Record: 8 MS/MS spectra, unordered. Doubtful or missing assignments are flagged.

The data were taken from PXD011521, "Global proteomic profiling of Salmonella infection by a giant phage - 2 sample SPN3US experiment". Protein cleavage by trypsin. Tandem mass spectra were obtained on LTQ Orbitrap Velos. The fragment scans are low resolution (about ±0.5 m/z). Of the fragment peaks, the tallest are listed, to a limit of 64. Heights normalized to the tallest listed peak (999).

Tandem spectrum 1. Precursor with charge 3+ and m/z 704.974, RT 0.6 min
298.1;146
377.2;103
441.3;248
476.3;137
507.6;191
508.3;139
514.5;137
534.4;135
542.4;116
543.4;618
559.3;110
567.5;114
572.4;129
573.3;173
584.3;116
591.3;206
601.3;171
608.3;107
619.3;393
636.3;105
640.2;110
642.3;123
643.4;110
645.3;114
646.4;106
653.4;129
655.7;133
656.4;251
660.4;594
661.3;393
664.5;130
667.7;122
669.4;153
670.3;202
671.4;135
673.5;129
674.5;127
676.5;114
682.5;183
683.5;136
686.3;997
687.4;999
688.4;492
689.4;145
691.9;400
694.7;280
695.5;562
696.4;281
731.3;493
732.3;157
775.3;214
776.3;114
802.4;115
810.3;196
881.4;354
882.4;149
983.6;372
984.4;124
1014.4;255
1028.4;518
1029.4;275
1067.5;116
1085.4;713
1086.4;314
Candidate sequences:
1) EATEQSQ(+0.98)PAAAPEAPASEQAE: more likely than not, 75%
2) EATEQ(+0.98)SQPAAAPEAPASEQAE: less likely, 10%
3) something unlisted: less likely, 15%
Same sequence; the site is what is uncertain.
Assignments (top candidate):
298.1;146 = ?
377.2;103 = ?
441.3;248 = ?
476.3;137 = y4
507.6;191 = b10++
508.3;139 = ?
514.5;137 = ?
534.4;135 = b11-H2O++
542.4;116 = ?
543.4;618 = b11++
559.3;110 = b5
567.5;114 = ?
572.4;129 = ?
573.3;173 = ?
584.3;116 = ?
591.3;206 = ?
601.3;171 = ?
608.3;107 = ?
619.3;393 = ?
636.3;105 = ?
640.2;110 = ?
642.3;123 = ?
643.4;110 = ?
645.3;114 = ?
646.4;106 = ?
653.4;129 = ?
655.7;133 = ?
656.4;251 = b13++
660.4;594 = ?
661.3;393 = ?
664.5;130 = ?
667.7;122 = ?
669.4;153 = ?
670.3;202 = ?
671.4;135 = ?
673.5;129 = ?
674.5;127 = ?
676.5;114 = ?
682.5;183 = ?
683.5;136 = ?
686.3;997 = ?
687.4;999 = ?
688.4;492 = ?
689.4;145 = ?
691.9;400 = b14++
694.7;280 = ?
695.5;562 = ?
696.4;281 = ?
731.3;493 = y7
732.3;157 = y7 iso1
775.3;214 = b7
776.3;114 = b7 iso1
802.4;115 = y8
810.3;196 = b17-H2O++
881.4;354 = ?
882.4;149 = ?
983.6;372 = b20++
984.4;124 = ?
1014.4;255 = b10
1028.4;518 = y10
1029.4;275 = y10 iso1
1067.5;116 = ?
1085.4;713 = b11
1086.4;314 = b11 iso1

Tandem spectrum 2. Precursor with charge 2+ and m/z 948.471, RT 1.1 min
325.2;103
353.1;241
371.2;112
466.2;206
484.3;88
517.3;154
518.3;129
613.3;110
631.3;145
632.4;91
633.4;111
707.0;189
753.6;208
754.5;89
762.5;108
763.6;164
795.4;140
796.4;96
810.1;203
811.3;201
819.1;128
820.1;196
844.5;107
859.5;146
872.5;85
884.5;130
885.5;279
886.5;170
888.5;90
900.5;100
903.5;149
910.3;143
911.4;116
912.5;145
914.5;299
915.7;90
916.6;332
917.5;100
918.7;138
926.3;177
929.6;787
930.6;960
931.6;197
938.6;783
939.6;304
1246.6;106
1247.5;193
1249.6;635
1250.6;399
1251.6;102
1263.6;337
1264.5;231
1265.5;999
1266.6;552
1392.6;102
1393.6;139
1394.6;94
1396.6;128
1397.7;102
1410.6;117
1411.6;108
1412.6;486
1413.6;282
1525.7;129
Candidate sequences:
1) EQIIFP(+15.99)EIDYDKVDR: more likely than not, 70%
2) something unlisted: less likely, 30%
Assignments:
325.2;103 = ?
353.1;241 = b3-H2O
371.2;112 = b3
466.2;206 = b4-H2O
484.3;88 = b4
517.3;154 = y4
518.3;129 = ?
613.3;110 = b5-H2O
631.3;145 = b5
632.4;91 = ?
633.4;111 = y10++
707.0;189 = y11++
753.6;208 = ?
754.5;89 = ?
762.5;108 = ?
763.6;164 = y12++
795.4;140 = y6
796.4;96 = ?
810.1;203 = ?
811.3;201 = ?
819.1;128 = ?
820.1;196 = y13++
844.5;107 = ?
859.5;146 = ?
872.5;85 = ?
884.5;130 = ?
885.5;279 = ?
886.5;170 = ?
888.5;90 = ?
900.5;100 = ?
903.5;149 = ?
910.3;143 = y7
911.4;116 = ?
912.5;145 = ?
914.5;299 = ?
915.7;90 = ?
916.6;332 = ?
917.5;100 = ?
918.7;138 = ?
926.3;177 = ?
929.6;787 = ?
930.6;960 = ?
931.6;197 = ?
938.6;783 = ?
939.6;304 = ?
1246.6;106 = b10-H2O
1247.5;193 = b10-NH3 or y10-H2O
1249.6;635 = ?
1250.6;399 = ?
1251.6;102 = ?
1263.6;337 = ?
1264.5;231 = ?
1265.5;999 = y10
1266.6;552 = y10 iso1
1392.6;102 = ?
1393.6;139 = ?
1394.6;94 = ?
1396.6;128 = ?
1397.7;102 = ?
1410.6;117 = ?
1411.6;108 = ?
1412.6;486 = y11
1413.6;282 = y11 iso1
1525.7;129 = y12

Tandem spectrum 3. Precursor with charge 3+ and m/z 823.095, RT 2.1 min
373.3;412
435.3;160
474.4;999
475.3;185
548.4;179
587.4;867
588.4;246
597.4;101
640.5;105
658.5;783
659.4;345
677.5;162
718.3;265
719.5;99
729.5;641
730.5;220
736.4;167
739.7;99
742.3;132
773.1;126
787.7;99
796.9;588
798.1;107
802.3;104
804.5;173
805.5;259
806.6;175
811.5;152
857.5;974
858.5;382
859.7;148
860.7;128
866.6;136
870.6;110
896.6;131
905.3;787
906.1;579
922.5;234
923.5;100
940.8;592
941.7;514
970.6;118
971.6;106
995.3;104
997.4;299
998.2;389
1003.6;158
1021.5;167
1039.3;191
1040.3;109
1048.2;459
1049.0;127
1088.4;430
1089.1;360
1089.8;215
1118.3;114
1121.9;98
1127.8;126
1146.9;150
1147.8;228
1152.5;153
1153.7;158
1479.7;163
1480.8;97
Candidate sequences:
1) LTYTGSLGEVMQ(+0.98)ESIQAALTVVR: about even, 60%
2) LTYTGSLGEVMQESIQ(+0.98)AALTVVR: less likely, 35%
Same sequence; the site is what is uncertain.
Assignments (top candidate):
373.3;412 = y3
435.3;160 = ?
474.4;999 = y4
475.3;185 = y4 iso1
548.4;179 = ?
587.4;867 = y5
588.4;246 = y5 iso1
597.4;101 = ?
640.5;105 = y6-H2O
658.5;783 = y6
659.4;345 = y6 iso1
677.5;162 = ?
718.3;265 = ?
719.5;99 = ?
729.5;641 = y7
730.5;220 = y7 iso1
736.4;167 = b7
739.7;99 = ?
742.3;132 = ?
773.1;126 = ?
787.7;99 = ?
796.9;588 = b15-H2O++
798.1;107 = ?
802.3;104 = ?
804.5;173 = ?
805.5;259 = ?
806.6;175 = ?
811.5;152 = ?
857.5;974 = y8
858.5;382 = y8 iso1
859.7;148 = ?
860.7;128 = ?
866.6;136 = y16++
870.6;110 = ?
896.6;131 = b17-H2O++
905.3;787 = b17++
906.1;579 = ?
922.5;234 = b9
923.5;100 = b9 iso1
940.8;592 = b18++
941.7;514 = ?
970.6;118 = y9
971.6;106 = ?
995.3;104 = y19++
997.4;299 = b19++
998.2;389 = ?
1003.6;158 = b10-H2O
1021.5;167 = b10
1039.3;191 = b20-H2O++
1040.3;109 = ?
1048.2;459 = b20++
1049.0;127 = ?
1088.4;430 = ?
1089.1;360 = ?
1089.8;215 = ?
1118.3;114 = y21-H2O++
1121.9;98 = ?
1127.8;126 = ?
1146.9;150 = ?
1147.8;228 = ?
1152.5;153 = b11
1153.7;158 = ?
1479.7;163 = b14-H2O
1480.8;97 = b14-H2O iso1

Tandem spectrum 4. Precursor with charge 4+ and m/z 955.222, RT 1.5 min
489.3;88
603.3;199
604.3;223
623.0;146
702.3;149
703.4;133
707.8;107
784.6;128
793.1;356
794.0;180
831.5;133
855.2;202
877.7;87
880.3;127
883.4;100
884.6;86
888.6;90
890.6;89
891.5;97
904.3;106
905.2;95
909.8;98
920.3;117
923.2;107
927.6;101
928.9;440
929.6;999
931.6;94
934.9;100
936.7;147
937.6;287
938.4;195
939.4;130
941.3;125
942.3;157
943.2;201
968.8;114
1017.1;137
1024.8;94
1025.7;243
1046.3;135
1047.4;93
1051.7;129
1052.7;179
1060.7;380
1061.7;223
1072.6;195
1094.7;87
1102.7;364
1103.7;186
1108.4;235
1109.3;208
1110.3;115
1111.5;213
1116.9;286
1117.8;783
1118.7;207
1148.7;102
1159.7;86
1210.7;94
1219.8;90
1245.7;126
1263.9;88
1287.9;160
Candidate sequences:
1) QIGTQNDASTELNLSHILIALPENPTSEQVN(+0.98)DAQR: about even, 40%
2) QIGTQNDASTELNLSHILIALPENPTSEQ(+0.98)VNDAQR: less likely, 30%
3) QIGTQNDASTELNLSHILIALPENPTSEQVNDAQ(+0.98)R: less likely, 5%
4) something unlisted: less likely, 25%
Same sequence; the site is what is uncertain.
Assignments (top candidate):
489.3;88 = y4
603.3;199 = ?
604.3;223 = y5
623.0;146 = ?
702.3;149 = ?
703.4;133 = ?
707.8;107 = ?
784.6;128 = ?
793.1;356 = ?
794.0;180 = ?
831.5;133 = y7
855.2;202 = ?
877.7;87 = ?
880.3;127 = ?
883.4;100 = ?
884.6;86 = ?
888.6;90 = ?
890.6;89 = ?
891.5;97 = ?
904.3;106 = ?
905.2;95 = ?
909.8;98 = ?
920.3;117 = ?
923.2;107 = ?
927.6;101 = ?
928.9;440 = ?
929.6;999 = ?
931.6;94 = ?
934.9;100 = ?
936.7;147 = ?
937.6;287 = ?
938.4;195 = ?
939.4;130 = ?
941.3;125 = ?
942.3;157 = y17++ or y8-H2O
943.2;201 = ?
968.8;114 = b18++ or y26+++
1017.1;137 = ?
1024.8;94 = ?
1025.7;243 = ?
1046.3;135 = ?
1047.4;93 = ?
1051.7;129 = ?
1052.7;179 = ?
1060.7;380 = b20++
1061.7;223 = ?
1072.6;195 = ?
1094.7;87 = ?
1102.7;364 = ?
1103.7;186 = ?
1108.4;235 = ?
1109.3;208 = ?
1110.3;115 = ?
1111.5;213 = ?
1116.9;286 = ?
1117.8;783 = ?
1118.7;207 = ?
1148.7;102 = y10
1159.7;86 = ?
1210.7;94 = ?
1219.8;90 = ?
1245.7;126 = y11
1263.9;88 = ?
1287.9;160 = ?

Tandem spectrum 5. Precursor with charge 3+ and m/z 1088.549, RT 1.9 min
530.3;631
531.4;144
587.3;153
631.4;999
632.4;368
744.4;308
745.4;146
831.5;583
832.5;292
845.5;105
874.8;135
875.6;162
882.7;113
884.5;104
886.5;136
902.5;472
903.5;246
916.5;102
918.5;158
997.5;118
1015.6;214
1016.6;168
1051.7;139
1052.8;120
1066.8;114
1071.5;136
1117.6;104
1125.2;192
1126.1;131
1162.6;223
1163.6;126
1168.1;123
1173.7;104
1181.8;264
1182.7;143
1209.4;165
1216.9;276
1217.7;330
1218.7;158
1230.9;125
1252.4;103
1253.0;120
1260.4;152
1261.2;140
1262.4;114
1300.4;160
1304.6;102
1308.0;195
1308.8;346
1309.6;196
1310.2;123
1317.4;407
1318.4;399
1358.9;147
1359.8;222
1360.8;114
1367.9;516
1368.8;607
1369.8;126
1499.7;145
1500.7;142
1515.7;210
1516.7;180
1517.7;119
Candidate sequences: not identified

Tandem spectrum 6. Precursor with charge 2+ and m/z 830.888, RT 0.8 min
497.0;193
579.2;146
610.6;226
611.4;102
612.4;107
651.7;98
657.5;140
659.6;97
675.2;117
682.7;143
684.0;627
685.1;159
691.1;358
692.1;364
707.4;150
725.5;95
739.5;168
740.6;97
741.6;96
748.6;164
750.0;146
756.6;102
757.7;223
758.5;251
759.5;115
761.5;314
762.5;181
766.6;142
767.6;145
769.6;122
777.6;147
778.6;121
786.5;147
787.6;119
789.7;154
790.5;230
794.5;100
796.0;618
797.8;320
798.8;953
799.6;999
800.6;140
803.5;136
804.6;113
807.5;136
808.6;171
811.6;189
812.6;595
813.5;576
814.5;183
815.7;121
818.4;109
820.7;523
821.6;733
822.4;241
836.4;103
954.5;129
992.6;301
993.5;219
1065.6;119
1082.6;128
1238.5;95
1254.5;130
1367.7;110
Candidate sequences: unknown

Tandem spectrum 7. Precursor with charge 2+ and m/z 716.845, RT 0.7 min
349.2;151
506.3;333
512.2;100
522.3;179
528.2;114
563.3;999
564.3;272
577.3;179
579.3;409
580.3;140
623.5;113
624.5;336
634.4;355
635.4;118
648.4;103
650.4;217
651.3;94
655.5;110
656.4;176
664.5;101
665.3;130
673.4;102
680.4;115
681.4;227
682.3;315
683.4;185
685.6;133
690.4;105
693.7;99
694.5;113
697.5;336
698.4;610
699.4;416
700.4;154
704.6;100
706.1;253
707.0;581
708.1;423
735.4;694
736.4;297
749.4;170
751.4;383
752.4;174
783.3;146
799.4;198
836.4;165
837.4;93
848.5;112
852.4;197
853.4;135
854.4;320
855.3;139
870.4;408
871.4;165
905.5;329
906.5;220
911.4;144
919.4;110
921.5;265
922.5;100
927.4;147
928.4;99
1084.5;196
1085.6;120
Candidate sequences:
1) GQYYGITAGP(+15.99)AYR: less likely, 30%
2) something unlisted: more likely than not, 70%
Assignments:
349.2;151 = b3
506.3;333 = ?
512.2;100 = b4
522.3;179 = y4
528.2;114 = ?
563.3;999 = ?
564.3;272 = ?
577.3;179 = ?
579.3;409 = y5
580.3;140 = y5 iso1
623.5;113 = ?
624.5;336 = y11++
634.4;355 = ?
635.4;118 = ?
648.4;103 = ?
650.4;217 = y6
651.3;94 = y6 iso1
655.5;110 = ?
656.4;176 = ?
664.5;101 = ?
665.3;130 = b6-NH3
673.4;102 = ?
680.4;115 = ?
681.4;227 = ?
682.3;315 = b6
683.4;185 = b6 iso1
685.6;133 = ?
690.4;105 = ?
693.7;99 = ?
694.5;113 = ?
697.5;336 = ?
698.4;610 = ?
699.4;416 = ?
700.4;154 = ?
704.6;100 = ?
706.1;253 = ?
707.0;581 = ?
708.1;423 = ?
735.4;694 = ?
736.4;297 = ?
749.4;170 = ?
751.4;383 = y7
752.4;174 = y7 iso1
783.3;146 = b7
799.4;198 = ?
836.4;165 = b8-H2O
837.4;93 = b8-H2O iso1
848.5;112 = ?
852.4;197 = ?
853.4;135 = ?
854.4;320 = b8
855.3;139 = b8 iso1
870.4;408 = ?
871.4;165 = ?
905.5;329 = ?
906.5;220 = ?
911.4;144 = b9
919.4;110 = ?
921.5;265 = y9
922.5;100 = y9 iso1
927.4;147 = ?
928.4;99 = ?
1084.5;196 = y10
1085.6;120 = y10 iso1

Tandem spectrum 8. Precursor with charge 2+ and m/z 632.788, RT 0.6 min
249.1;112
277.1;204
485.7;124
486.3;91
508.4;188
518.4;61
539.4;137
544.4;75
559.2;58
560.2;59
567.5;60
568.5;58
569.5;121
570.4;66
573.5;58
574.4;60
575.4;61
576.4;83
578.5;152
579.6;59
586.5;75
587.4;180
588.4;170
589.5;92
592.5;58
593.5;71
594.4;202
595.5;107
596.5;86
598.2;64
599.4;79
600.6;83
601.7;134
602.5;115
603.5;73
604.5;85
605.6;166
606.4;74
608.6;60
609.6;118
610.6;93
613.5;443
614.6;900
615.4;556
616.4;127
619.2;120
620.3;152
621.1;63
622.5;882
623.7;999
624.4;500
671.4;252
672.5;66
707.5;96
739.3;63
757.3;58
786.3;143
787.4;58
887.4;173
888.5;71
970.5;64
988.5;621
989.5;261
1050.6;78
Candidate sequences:
1) FQ(+0.98)TTDYPTYK: almost certain, 98%
Assignments:
249.1;112 = a2
277.1;204 = b2
485.7;124 = ?
486.3;91 = ?
508.4;188 = y4
518.4;61 = ?
539.4;137 = ?
544.4;75 = ?
559.2;58 = y9++
560.2;59 = ?
567.5;60 = ?
568.5;58 = ?
569.5;121 = ?
570.4;66 = ?
573.5;58 = ?
574.4;60 = ?
575.4;61 = ?
576.4;83 = ?
578.5;152 = ?
579.6;59 = ?
586.5;75 = ?
587.4;180 = ?
588.4;170 = ?
589.5;92 = ?
592.5;58 = ?
593.5;71 = ?
594.4;202 = b5
595.5;107 = ?
596.5;86 = ?
598.2;64 = ?
599.4;79 = ?
600.6;83 = ?
601.7;134 = ?
602.5;115 = ?
603.5;73 = ?
604.5;85 = ?
605.6;166 = ?
606.4;74 = ?
608.6;60 = ?
609.6;118 = ?
610.6;93 = ?
613.5;443 = ?
614.6;900 = ?
615.4;556 = ?
616.4;127 = ?
619.2;120 = ?
620.3;152 = ?
621.1;63 = ?
622.5;882 = ?
623.7;999 = precursor-H2O++
624.4;500 = ?
671.4;252 = y5
672.5;66 = y5 iso1
707.5;96 = ?
739.3;63 = b6-H2O
757.3;58 = b6
786.3;143 = y6
787.4;58 = y6 iso1
887.4;173 = y7
888.5;71 = y7 iso1
970.5;64 = y8-H2O
988.5;621 = y8
989.5;261 = y8 iso1
1050.6;78 = ?